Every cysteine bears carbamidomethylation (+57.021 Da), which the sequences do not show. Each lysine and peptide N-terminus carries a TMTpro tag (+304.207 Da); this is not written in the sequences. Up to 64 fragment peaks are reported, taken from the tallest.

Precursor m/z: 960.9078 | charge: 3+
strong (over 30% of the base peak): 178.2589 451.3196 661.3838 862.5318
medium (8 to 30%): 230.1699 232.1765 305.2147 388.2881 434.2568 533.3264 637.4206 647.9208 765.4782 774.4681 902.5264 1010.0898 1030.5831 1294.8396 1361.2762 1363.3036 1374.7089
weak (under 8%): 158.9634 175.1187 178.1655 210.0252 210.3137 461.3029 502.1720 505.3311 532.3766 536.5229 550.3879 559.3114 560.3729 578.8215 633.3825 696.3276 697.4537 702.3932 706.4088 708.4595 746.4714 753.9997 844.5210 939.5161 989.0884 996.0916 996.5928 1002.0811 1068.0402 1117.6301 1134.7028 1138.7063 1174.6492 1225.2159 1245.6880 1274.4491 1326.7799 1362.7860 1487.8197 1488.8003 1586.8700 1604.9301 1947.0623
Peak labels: 451.3196 -> y(1) | 550.3879 -> y(2) | 637.4206 -> y(3) | 708.4595 -> y(4) | 765.4782 -> y(5) | 862.5318 -> y(6) | 1294.8396 -> y(7) | 647.9208 -> y(7)++ | 697.4537 -> y(8)++ | 753.9997 -> y(9)++ | 434.2568 -> b(1) | 533.3264 -> b(2) | 661.3838 -> b(3) | 774.4681 -> b(4) | 902.5264 -> b(5) | 1030.5831 -> b(6) | 1174.6492 -> b(8) | 1374.7089 -> b(10) | 1586.8700 -> b(12) | 1010.0898 -> b(13)++ | 532.3766 -> y(2)-H2O | 844.5210 -> y(6)-H2O | 505.3311 -> a(2) | 746.4714 -> a(4) | 305.2147 -> cleaved tag
Sequences that fit:
  EVQLQQSGAELVKPGASVK (99%)
Modifications: only the fixed ones
Formula: C109[13C]21H221N27[15N]6O38
Theoretical neutral mass: 2879.6902 Da
Matched intensity: 61%
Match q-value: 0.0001
Precursor neutral mass: 2879.702 Da
Residues the ladder does not order: S7-G8, A9-E10

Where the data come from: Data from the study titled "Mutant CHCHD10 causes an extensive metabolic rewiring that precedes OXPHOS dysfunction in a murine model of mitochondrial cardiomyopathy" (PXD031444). The sample was taken from Mus musculus. Sample conditions: material: heart. Protease: trypsin. These are HCD spectra acquired on Orbitrap Fusion Lumos.